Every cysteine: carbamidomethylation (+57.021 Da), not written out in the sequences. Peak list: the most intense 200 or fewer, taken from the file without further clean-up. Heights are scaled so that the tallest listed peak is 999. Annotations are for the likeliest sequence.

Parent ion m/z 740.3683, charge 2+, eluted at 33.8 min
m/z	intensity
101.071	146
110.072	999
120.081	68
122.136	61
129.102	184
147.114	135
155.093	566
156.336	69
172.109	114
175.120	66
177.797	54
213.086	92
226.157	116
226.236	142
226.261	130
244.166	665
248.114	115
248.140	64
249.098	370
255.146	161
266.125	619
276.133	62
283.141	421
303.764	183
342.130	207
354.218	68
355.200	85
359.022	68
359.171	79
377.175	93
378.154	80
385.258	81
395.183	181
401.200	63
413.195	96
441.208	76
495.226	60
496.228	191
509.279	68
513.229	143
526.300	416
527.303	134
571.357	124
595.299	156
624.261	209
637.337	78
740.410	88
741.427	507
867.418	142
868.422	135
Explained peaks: 147.114 (y1); 244.166 (y2); 526.300 (y5); 867.418 (y8); 266.125 (b2); 413.195 (b3); 129.102 (y1-H2O); 226.157 (y2-H2O); 355.200 (y3-NH3); 509.279 (y5-NH3); 637.337 (y6-H2O); 377.175 (y7-NH3++); 248.114 (b2-H2O); 249.098 (b2-NH3); 395.183 (b3-H2O); 496.228 (b4-H2O); 595.299 (b5-H2O); 213.086 (PD internal); 248.140 (QF-CO internal); 276.133 (QF internal); 283.141 (PGQ internal); 342.130 (PDE internal); 624.261 (PDEPGQ internal); 101.071 (Q immonium); 110.072 (H immonium); 120.081 (F immonium); 527.303 (y5 isotope); 868.422 (y8 isotope)
Peptide call: HQFTVPDEPGQPK [confident, 99%]
Monoisotopic mass: 1478.7154 Da
Matched intensity: 68%
Taxon: Drosophila melanogaster
Order taken from the database: H1-Q2, T4-V5, P6-E8, P9-Q11

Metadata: Species of origin: Drosophila melanogaster. Experimental condition: extract: affinity pull-down. The digest was prepared with trypsin. Fragmentation by HCD; spectra measured on Q Exactive.